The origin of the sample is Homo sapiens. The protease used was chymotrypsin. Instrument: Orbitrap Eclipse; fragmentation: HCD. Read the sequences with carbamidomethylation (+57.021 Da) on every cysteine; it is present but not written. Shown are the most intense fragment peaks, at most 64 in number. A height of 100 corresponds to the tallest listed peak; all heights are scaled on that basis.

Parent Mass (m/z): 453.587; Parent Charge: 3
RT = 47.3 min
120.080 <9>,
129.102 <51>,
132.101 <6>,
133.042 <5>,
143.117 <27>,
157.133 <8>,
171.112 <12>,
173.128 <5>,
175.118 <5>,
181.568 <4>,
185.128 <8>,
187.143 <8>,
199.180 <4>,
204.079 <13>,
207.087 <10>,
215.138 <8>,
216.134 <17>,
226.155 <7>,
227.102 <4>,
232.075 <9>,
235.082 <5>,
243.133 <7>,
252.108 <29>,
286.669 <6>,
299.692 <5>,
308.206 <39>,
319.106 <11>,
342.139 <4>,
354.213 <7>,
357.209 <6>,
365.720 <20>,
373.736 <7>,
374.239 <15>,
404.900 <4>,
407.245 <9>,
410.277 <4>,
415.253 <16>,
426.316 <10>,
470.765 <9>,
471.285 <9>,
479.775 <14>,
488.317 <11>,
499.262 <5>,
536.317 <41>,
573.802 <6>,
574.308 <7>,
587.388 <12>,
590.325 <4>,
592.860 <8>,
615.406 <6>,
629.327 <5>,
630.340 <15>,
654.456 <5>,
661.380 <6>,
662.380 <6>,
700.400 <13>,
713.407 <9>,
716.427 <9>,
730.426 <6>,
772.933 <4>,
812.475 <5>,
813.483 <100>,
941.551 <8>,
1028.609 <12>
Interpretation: VCASKPEVTVRL (confidence 98%)
Mods: only the fixed ones | Monoisotopic mass: 1357.7388 Da | Organism: Homo sapiens
Annotation:
y1: 132.101
C(cam) immonium: 133.042
internal CAS: 319.106
y7++: 407.245
y8++: 471.285
y4: 488.317
y5: 587.388
y11++: 630.340
y6: 716.427
y7: 813.483
y9: 1028.609